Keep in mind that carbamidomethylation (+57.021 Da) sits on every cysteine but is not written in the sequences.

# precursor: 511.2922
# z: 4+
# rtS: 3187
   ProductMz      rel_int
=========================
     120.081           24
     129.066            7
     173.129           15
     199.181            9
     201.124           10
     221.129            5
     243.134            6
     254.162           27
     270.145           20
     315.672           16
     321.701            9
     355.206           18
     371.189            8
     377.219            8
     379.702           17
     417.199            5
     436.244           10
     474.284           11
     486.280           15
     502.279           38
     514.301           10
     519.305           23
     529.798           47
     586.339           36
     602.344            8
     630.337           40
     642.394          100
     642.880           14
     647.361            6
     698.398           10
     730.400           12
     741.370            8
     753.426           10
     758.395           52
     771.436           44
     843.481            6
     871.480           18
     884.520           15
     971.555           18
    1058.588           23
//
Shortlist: {"RPTFQQLLSSIEPLREK": "99%"}
Mods: none
Elemental formula: C91H152N26O27
Monoisotopic mass: 2041.1320 Da
Mass error: +3.8 ppm
Share of listed intensity explained: 90%
Taxon: Homo sapiens
Neutral mass: 2041.140 Da
Order not fixed by the main ion series: R1-P2, P13-K17
Fragment ions: 120.081 is imm. F, 173.129 is internal LS-CO, 201.124 is internal LS, 243.134 is internal IE, 254.162 is b2, 315.672 is b5++, 321.701 is y5++, 355.206 is b3, 371.189 is b6-NH3++, 377.219 is y6-H2O++, 379.702 is b6++, 417.199 is internal SSIE, 436.244 is b7++, 474.284 is a4, 486.280 is y8++, 502.279 is b4, 529.798 is y9++, 586.339 is y10++, 602.344 is a5, 630.337 is b5, 642.394 is y5, 642.880 is y11++, 698.398 is y12-NH3++, 730.400 is a6, 741.370 is b6-NH3, 753.426 is y6-H2O, 758.395 is b6, 771.436 is y6, 843.481 is a7, 871.480 is b7, 884.520 is y7, 971.555 is y8, 1058.588 is y9

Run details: organism=Homo sapiens. The digesting enzyme was trypsin. For these spectra the fragmentation method was HCD.